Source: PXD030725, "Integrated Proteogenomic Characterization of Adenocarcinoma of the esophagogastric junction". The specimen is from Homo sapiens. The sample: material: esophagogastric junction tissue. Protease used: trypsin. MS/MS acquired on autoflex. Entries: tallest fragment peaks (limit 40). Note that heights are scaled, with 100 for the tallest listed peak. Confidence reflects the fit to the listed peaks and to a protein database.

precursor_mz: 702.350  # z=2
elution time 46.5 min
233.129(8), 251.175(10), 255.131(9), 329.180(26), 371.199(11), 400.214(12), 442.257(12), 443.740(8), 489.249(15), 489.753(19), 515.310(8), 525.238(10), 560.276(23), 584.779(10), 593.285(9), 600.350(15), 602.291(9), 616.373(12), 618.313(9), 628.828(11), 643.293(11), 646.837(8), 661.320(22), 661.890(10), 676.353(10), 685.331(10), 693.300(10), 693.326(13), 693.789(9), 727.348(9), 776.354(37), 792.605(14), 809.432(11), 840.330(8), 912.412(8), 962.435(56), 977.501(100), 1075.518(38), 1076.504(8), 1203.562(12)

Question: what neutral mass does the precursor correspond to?
Taking the proton mass 1.00728 off the m/z and then multiplying by 2 gives 1402.685 Da.

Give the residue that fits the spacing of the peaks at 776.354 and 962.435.
gap=186.081; residue=tryptophan (W); residue mass=186.079

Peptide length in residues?
Residues: 12.

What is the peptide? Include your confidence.
SLQLWDTAGQER [99%]

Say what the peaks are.
489.25 → y4
560.28 → y5
661.32 → y6
776.35 → y7
962.44 → y8
1075.52 → y9
1203.56 → y10
602.29 → y10^2
329.18 → b3
442.26 → b4
593.29 → y10-H2O^2

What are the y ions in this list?
y4, y5, y6, y7, y8, y9 and y10.

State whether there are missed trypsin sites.
No, none.

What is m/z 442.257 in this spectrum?
Identity of m/z 442.257: b4 - the first 4 residues (SLQL), charge 1+.

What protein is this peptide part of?
Ras-related protein Rab-34 (RAB34, Q9BZG1), residues 102 to 113.